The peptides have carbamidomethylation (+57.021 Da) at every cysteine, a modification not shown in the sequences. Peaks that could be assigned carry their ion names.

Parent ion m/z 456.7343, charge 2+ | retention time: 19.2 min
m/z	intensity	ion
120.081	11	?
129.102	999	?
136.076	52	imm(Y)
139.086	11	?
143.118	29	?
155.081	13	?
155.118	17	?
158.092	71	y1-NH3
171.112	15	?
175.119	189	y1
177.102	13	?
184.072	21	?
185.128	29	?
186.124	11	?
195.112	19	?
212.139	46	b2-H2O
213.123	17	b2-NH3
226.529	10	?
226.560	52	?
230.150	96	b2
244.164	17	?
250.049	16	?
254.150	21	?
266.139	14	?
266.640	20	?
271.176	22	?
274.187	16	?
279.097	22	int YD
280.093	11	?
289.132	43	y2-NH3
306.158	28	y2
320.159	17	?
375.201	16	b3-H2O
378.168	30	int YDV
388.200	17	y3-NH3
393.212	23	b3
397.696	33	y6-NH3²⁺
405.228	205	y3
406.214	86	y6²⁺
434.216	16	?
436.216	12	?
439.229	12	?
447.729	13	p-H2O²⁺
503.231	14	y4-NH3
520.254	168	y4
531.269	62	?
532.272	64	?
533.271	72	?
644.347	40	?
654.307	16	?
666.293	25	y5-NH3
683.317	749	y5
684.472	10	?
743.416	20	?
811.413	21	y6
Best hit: TKYDVMR
Estimated probability: 99%
Mass error: +0.6 ppm
Share of listed intensity explained: 53%
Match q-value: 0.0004
Precursor neutral mass: 911.454 Da
Residues whose order the peaks leave open: none

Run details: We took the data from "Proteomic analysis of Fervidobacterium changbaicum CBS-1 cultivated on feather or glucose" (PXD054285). The sample derives from Fervidobacterium changbaicum. Sample conditions: strain: CBS-1; genome: CP026721. Protein cleavage by trypsin. Run on Orbitrap Exploris 480.